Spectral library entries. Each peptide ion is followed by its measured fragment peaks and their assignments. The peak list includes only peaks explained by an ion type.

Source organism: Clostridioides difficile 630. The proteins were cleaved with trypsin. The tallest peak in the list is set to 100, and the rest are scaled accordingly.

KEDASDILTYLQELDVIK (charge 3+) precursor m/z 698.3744
(474.293 17) y4|(587.378 12) y5|(646.269 17) b6|(716.418 50) y6|(759.353 60) b7|(826.465 43) y7-H2O|(827.450 99) y7-NH3|(844.477 42) y7|(872.435 40) b8|(955.472 39) b9-H2O
(957.563 92) y8|(973.484 40) b9|(1120.617 49) y9|(1136.540 100) b10|(1221.663 83) y10
Estimated probability: 99%